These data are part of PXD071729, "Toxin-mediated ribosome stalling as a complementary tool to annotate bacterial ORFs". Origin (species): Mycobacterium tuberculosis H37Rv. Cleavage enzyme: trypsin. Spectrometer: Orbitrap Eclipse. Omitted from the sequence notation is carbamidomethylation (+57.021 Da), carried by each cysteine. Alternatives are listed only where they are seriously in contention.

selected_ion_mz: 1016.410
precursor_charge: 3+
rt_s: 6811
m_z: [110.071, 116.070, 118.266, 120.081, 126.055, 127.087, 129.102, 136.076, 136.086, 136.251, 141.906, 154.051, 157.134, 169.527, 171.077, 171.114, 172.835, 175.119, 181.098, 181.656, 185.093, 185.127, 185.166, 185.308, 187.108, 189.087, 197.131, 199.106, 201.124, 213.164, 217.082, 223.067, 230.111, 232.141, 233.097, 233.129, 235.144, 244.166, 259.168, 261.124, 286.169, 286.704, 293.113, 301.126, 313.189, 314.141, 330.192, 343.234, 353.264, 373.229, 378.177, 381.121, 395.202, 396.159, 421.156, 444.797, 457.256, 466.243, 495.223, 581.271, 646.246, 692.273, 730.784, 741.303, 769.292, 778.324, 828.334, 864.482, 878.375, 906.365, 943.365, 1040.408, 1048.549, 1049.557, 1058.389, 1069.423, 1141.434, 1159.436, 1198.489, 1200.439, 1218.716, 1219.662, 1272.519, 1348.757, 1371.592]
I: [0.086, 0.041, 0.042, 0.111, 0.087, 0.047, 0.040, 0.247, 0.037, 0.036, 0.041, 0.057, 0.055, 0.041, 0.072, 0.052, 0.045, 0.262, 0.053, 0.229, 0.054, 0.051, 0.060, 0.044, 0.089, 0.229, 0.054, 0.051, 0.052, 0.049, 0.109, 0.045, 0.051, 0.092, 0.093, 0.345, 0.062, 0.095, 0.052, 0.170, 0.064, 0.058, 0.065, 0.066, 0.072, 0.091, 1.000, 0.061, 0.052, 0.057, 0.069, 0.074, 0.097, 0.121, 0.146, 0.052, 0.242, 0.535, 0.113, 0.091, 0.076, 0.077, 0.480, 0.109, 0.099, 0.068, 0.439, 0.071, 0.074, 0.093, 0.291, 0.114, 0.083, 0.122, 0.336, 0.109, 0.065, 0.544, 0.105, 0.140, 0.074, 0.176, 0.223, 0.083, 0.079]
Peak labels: {"imm. H": 110.071, "imm. F": 120.081, "imm. Y": 136.076, "y_1": 175.119, "a_2": 189.087, "b_2": 217.082, "y_2": 232.141, "b_3": 314.141, "y_3-17": 378.177, "y_3": 395.202, "internal-PYC": 421.156, "y_4": 466.243, "y_5": 581.271, "y_6": 741.303, "y_7": 828.334, "y_8": 943.365, "y_9": 1058.389, "y_10-18": 1141.434, "y_10": 1159.436, "y_11": 1272.519, "y_12": 1371.592}
Putative IDs:
* SEPYCGYQHYEFDVITDDSCDAYGR - 99%
Mods: only the fixed ones | Monoisotopic mass: 3046.2022 Da | Intensity explained: 39% | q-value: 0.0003 | Organism: Mycobacterium tuberculosis | Neutral mass: 3046.208 Da | Order not fixed by the main ion series: S1-E2, Y4-D13